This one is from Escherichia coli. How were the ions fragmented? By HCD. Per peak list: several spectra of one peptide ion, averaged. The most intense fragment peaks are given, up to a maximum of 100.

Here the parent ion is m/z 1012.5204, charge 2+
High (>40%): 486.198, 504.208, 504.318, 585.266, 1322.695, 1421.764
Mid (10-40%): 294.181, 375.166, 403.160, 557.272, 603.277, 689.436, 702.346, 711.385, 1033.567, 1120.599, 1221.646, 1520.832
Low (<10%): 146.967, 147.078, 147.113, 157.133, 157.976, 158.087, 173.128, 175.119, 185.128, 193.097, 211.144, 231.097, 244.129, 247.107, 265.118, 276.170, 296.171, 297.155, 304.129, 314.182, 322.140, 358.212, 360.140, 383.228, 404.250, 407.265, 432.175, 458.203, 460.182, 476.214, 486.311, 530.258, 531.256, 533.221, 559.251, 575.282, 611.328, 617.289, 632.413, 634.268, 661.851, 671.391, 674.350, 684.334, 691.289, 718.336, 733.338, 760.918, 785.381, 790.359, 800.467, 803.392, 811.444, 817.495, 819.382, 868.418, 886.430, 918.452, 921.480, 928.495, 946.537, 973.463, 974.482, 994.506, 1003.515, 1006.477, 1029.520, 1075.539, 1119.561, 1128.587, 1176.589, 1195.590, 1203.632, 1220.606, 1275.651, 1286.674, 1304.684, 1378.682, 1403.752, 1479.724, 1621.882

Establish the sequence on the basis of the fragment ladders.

For the precursor at m/z 1012.5204 in charge state 2+, the neutral mass is 2023.026 Da.

y series, C-terminal end first, starting from the mass of water plus a proton (19.018):
y1 147.113: +128.095 = K
y2 294.181: +147.068 = F
y3 407.265: +113.084 = L/I
y4 504.318: +97.053 = P
y5 632.413: +128.095 = K
y6 689.436: +57.023 = G
y7 817.495: +128.059 = Q
y8 946.537: +129.042 = E
y9 1033.567: +87.030 = S
y10 1120.599: +87.032 = S
y11 1221.646: +101.047 = T
y12 1322.695: +101.049 = T
y13 1421.764: +99.069 = V
y14 1520.832: +99.068 = V
y15 1621.882: +101.050 = T
Subtract the last y ion from the whole peptide (MH+): 402.15 = a gap, not read here

Starting from a proton (1.007), the b series reads from the N-terminus:
b? 403.160: +402.153 = a gap, not read here
b? 504.208: +101.048 = T
b? 603.277: +99.069 = V
b? 702.346: +99.069 = V
b? 803.392: +101.046 = T

That gives (402.153 Da)TVVTTSSEQGKPLFK; these steps do not settle the rest. Read L as L or I.

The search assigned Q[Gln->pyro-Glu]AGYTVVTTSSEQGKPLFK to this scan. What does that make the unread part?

- Q[Gln->pyro-Glu]AGY: calculated 402.154, observed 402.153
Total: 2023.026 Da calculated, 2023.026 Da from the precursor.

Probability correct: 0.99
Fragment assignments: 486.20 is b5-H2O, 1322.70 is y12, 585.27 is b6-H2O, 504.21 is b5, 1421.76 is y13, 504.32 is y4, 1221.65 is y11, 603.28 is b6, 1120.60 is y10, 375.17 is a4, 403.16 is b4, 702.35 is b7, 1033.57 is y9, 1520.83 is y14, 294.18 is y2, 689.44 is y6, 711.39 is y13 2+, 803.39 is b8, 661.85 is y12 2+, 575.28 is a6, 817.50 is y7, 304.13 is internal GYT-H2O, 147.11 is y1, 811.44 is y15 2+, 886.43 is b9-H2O, 1621.88 is y15, 946.54 is y8, 760.92 is y14 2+, 1003.52 is p-H2O 2+, 1304.68 is y12-H2O, 314.18 is internal QGK, 476.21 is a5, 785.38 is b8-H2O, 632.41 is y5, 1403.75 is y13-H2O, 800.47 is y7-NH3, 322.14 is internal GYT, 684.33 is b7-H2O, 358.21 is internal PLF, 973.46 is b10-H2O, 211.14 is internal PL, 974.48 is b10-H2O iso1, 611.33 is y11 2+, 1203.63 is y11-H2O, 407.27 is y3, 247.11 is internal YT-H2O, 486.31 is y4-H2O, 432.18 is internal SSEQ, 921.48 is y17 2+, 265.12 is internal YT, 674.35 is a7, 276.17 is y2-H2O